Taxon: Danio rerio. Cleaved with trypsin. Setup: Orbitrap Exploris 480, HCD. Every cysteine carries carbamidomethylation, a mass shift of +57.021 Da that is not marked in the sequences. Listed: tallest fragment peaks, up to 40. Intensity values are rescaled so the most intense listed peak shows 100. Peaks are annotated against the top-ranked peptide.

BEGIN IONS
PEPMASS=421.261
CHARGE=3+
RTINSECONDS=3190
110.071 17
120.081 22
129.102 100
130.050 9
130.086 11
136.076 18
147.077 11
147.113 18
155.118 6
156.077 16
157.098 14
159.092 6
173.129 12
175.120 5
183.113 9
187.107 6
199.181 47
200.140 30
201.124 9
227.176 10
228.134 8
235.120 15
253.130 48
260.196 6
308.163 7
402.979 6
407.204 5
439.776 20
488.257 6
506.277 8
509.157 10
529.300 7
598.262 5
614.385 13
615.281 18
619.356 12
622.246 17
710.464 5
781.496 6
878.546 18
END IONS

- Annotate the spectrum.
  110.071 = Imm-H, 129.102 = a2, 130.086 = y1-NH3, 147.113 = y1, 157.098 = b2, 173.129 = internal TV-CO, 183.113 = internal TV-H2O, 199.181 = internal II-CO, 200.140 = internal NL-CO, 201.124 = internal TV, 227.176 = internal II, 228.134 = internal NL, 253.130 = b3-H2O, 260.196 = y2, 407.204 = internal PAHT, 439.776 = y8^2, 506.277 = internal PAHTV, 619.356 = internal PAHTVI, 710.464 = y6, 781.496 = y7, 878.546 = y8

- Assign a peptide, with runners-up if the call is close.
  GVNLPAHTVIIK
How sure: almost certain

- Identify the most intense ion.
  The peak at m/z 129.102 is assigned to a2, which represents the first 2 residues (GV), charge 1+, minus CO.

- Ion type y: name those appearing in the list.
  y1, y2, y6, y7 and y8.